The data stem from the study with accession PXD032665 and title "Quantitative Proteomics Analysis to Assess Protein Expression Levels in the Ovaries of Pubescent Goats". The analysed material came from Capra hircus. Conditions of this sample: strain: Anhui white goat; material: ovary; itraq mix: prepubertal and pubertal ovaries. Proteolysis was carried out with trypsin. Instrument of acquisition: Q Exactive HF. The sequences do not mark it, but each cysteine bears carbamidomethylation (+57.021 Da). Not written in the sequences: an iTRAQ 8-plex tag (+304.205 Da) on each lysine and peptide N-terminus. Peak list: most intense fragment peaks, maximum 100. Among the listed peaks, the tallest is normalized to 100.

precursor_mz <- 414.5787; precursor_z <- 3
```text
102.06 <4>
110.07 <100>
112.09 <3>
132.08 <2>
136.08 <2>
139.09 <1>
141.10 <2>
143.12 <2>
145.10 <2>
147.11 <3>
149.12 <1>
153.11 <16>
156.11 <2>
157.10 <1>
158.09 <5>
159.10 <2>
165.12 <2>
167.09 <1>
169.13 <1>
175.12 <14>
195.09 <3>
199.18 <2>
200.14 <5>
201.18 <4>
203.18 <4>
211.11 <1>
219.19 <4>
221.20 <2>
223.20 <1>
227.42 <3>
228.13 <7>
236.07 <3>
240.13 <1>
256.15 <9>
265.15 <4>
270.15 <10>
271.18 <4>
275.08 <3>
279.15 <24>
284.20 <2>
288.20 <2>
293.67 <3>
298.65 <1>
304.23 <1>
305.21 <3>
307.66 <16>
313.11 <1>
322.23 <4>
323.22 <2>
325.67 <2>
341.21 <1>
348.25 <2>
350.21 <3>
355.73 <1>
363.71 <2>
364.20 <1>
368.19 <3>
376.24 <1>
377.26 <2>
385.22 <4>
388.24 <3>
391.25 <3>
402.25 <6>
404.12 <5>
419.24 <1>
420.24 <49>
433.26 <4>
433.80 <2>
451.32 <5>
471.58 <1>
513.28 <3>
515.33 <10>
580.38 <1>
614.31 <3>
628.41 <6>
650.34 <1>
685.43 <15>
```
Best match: DHGLINLR
Reliability: 99%
Formula: C47[13C]7H92N17[15N]O15
Monoisotopic mass: 1240.7195 Da
Mass error: -4.2 ppm
Neutral mass: 1240.714 Da
Assignments: 110.07 = imm(H), 112.09 = imm(R-NH3), 158.09 = y1-NH3+, 167.09 = internal HG-CO, 175.12 = y1+, 195.09 = internal HG, 200.14 = internal IN-CO, 228.13 = internal IN, 270.15 = b2-H2O++, 271.18 = y2-NH3+, 279.15 = b2++, 284.20 = internal GLI, 288.20 = y2+, 305.21 = cleaved tag, 307.66 = b3++, 364.20 = b4++, 385.22 = y3-NH3+, 402.25 = y3+, 420.24 = b1+, 515.33 = y4+, 614.31 = b3+, 628.41 = y5+, 685.43 = y6+